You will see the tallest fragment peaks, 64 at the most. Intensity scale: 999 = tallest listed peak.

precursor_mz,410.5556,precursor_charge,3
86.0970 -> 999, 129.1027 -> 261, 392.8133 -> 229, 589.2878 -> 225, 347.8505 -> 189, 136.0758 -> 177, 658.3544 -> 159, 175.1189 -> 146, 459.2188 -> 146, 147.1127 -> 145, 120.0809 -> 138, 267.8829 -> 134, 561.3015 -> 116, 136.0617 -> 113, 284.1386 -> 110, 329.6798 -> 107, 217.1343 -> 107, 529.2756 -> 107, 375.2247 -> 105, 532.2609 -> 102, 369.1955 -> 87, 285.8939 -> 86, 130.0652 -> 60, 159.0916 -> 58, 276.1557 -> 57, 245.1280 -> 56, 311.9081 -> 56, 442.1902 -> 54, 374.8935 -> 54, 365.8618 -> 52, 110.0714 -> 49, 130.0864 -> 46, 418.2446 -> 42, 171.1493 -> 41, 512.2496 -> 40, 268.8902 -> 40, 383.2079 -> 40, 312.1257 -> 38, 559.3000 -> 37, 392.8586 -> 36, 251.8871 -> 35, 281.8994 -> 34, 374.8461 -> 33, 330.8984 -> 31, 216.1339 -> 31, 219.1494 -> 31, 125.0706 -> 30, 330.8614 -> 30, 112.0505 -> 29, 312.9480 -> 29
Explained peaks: {"147.1127": "y1", "276.1557": "y2", "375.2247": "y3", "561.3015": "y4", "658.3544": "y5", "329.6798": "y5++", "216.1339": "b2", "459.2188": "b4", "129.1027": "y1-H2O", "130.0864": "y1-NH3", "442.1902": "b4-NH3", "383.2079": "int. PWV", "512.2496": "int. PWVE", "86.0970": "imm. L/I", "159.0916": "imm. W"}
ID: SKENLPWVEK
Match probability: 0.99
Elemental formula: C56H88N14O17; Calculated mass: 1228.6452 Da; Mass error: -0.2 ppm; Cleavages seen: 7 of 9; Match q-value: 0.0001; From protein: Replication factor C subunit 3 (RFC3, P38629); Position in protein: 9-18; Order not shown by the fragments: S1-K2, E3-N4

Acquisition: The sample was obtained from Saccharomyces cerevisiae. Experimental condition: strain: BY4741; material: cells; genotype: ARD1-protein A tagged; treatment: bait Ard1p (NatA); extract: IgG affinity purification of translating ribosomes (sel-TRAP). Proteolysis: trypsin. Fragmentation: HCD; instrument: Q Exactive.